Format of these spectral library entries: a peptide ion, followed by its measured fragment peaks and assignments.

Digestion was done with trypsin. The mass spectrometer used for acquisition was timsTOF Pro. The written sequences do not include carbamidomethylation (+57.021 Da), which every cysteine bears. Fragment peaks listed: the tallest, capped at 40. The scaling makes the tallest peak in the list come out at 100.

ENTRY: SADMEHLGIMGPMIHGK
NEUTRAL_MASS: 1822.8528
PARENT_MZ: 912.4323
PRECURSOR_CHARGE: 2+
1) mz[341.192] = 4 (y3)
2) mz[341.203] = 1
3) mz[479.227] = 1
4) mz[627.356] = 5
5) mz[643.250] = 2 (a6)
6) mz[645.845] = 2 (y12^2+)
7) mz[671.244] = 4 (b6)
8) mz[682.367] = 1 (y6)
9) mz[706.351] = 1
10) mz[739.388] = 5 (y7)
11) mz[784.329] = 5 (b7)
12) mz[810.868] = 3 (b15^2+)
13) mz[833.392] = 3 (y15^2+)
14) mz[837.410] = 2
15) mz[841.352] = 2 (b8)
16) mz[870.427] = 4 (y8)
17) mz[894.527] = 2
18) mz[903.945] = 3
19) mz[926.431] = 1
20) mz[954.431] = 3 (b9)
21) mz[1040.537] = 6 (y10)
22) mz[1085.474] = 1 (b10)
23) mz[1086.483] = 2
24) mz[1153.611] = 2 (y11)
25) mz[1483.671] = 2 (b14)
26) mz[1550.760] = 2 (y14)
27) mz[1620.726] = 6 (b15)
28) mz[1695.761] = 3
29) mz[1806.854] = 3
30) mz[1808.914] = 3
31) mz[1823.855] = 100 (p)
$$$$
Confidence: firm

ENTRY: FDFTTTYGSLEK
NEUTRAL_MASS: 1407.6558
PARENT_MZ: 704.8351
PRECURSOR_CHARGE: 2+
1) mz[235.107] = 5 (a2)
2) mz[263.100] = 18 (b2)
3) mz[346.136] = 6 (internal DFT-18)
4) mz[364.148] = 6 (internal DFT)
5) mz[389.239] = 7 (y3)
6) mz[410.169] = 8 (b3)
7) mz[465.212] = 5
8) mz[466.197] = 7
9) mz[476.272] = 7 (y4)
10) mz[483.222] = 4 (a4)
11) mz[493.206] = 10 (b4-18)
12) mz[511.216] = 7 (b4)
13) mz[533.291] = 38 (y5)
14) mz[548.237] = 6
15) mz[576.247] = 8
16) mz[594.260] = 6 (b5-18)
17) mz[604.286] = 4
18) mz[622.295] = 6 (y11-18^2+)
19) mz[651.295] = 4
20) mz[678.349] = 5 (y6-18)
21) mz[688.327] = 6
22) mz[695.307] = 6 (b6-18)
23) mz[695.825] = 6 (p-18^2+)
24) mz[696.354] = 46 (y6)
25) mz[797.401] = 69 (y7)
26) mz[853.403] = 5
27) mz[880.436] = 5 (y8-18)
28) mz[881.439] = 6 (y8-18 M+1)
29) mz[898.449] = 100 (y8)
30) mz[963.474] = 18
31) mz[981.492] = 7 (y9-18)
32) mz[999.496] = 80 (y9)
33) mz[1009.477] = 6
34) mz[1110.549] = 8
35) mz[1128.554] = 14 (y10-18)
36) mz[1146.565] = 39 (y10)
37) mz[1225.568] = 6
38) mz[1244.583] = 7
39) mz[1261.591] = 17 (y11)
40) mz[1372.639] = 11
$$$$
Confidence: firm

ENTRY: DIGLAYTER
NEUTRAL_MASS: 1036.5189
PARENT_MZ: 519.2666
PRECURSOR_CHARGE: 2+
1) mz[201.120] = 2 (a2)
2) mz[229.115] = 2 (b2)
3) mz[231.094] = 1 (internal TE)
4) mz[247.104] = 1
5) mz[265.116] = 2 (internal YT)
6) mz[268.126] = 1 (b3-18)
7) mz[286.128] = 2
8) mz[286.134] = 7
9) mz[304.160] = 4 (y2)
10) mz[325.181] = 2
11) mz[336.150] = 3
12) mz[363.191] = 1
13) mz[365.214] = 1
14) mz[387.199] = 2 (y3-18)
15) mz[388.181] = 6 (y3-17)
16) mz[405.208] = 8 (y3)
17) mz[447.187] = 3
18) mz[506.253] = 1
19) mz[507.217] = 2
20) mz[524.246] = 1
21) mz[533.229] = 2
22) mz[550.259] = 3 (y4-18)
23) mz[551.224] = 1
24) mz[551.242] = 6 (y4-17)
25) mz[568.270] = 21 (y4)
26) mz[577.260] = 2
27) mz[604.273] = 1
28) mz[621.305] = 2
29) mz[622.282] = 4 (y5-17)
30) mz[639.308] = 56 (y5)
31) mz[752.389] = 11 (y6)
32) mz[753.414] = 1
33) mz[761.381] = 1
34) mz[765.386] = 8
35) mz[774.378] = 2
36) mz[791.409] = 2 (y7-18)
37) mz[792.390] = 9 (y7-17)
38) mz[809.412] = 100 (y7)
39) mz[810.443] = 1
40) mz[932.487] = 3
$$$$
Confidence: firm

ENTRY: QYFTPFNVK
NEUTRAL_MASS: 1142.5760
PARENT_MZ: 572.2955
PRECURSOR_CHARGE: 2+
1) mz[218.134] = 9
2) mz[245.127] = 14 (internal PF)
3) mz[246.123] = 18
4) mz[264.132] = 8 (a2)
5) mz[274.117] = 28 (b2-18)
6) mz[283.143] = 11
7) mz[330.131] = 7
8) mz[343.195] = 7 (y3-17)
9) mz[359.174] = 35
10) mz[360.222] = 10 (y3)
11) mz[379.168] = 9
12) mz[415.195] = 10
13) mz[417.732] = 7 (y7-18^2+)
14) mz[419.191] = 7
15) mz[421.180] = 10 (b3-18)
16) mz[421.192] = 8
17) mz[430.246] = 25
18) mz[458.244] = 16
19) mz[460.220] = 11 (internal TPFN)
20) mz[472.247] = 6
21) mz[478.216] = 11
22) mz[495.189] = 7
23) mz[507.287] = 7 (y4)
24) mz[518.275] = 8
25) mz[522.234] = 11 (b4-18)
26) mz[563.290] = 9 (p-18^2+)
27) mz[579.330] = 8
28) mz[587.313] = 11 (y5-17)
29) mz[604.343] = 100 (y5)
30) mz[613.227] = 7
31) mz[613.270] = 7
32) mz[627.232] = 7
33) mz[705.394] = 54 (y6)
34) mz[726.460] = 8
35) mz[738.373] = 10
36) mz[766.364] = 10
37) mz[798.340] = 15
38) mz[852.457] = 9 (y7)
39) mz[880.400] = 26 (b7-18)
40) mz[929.383] = 23
$$$$
Confidence: firm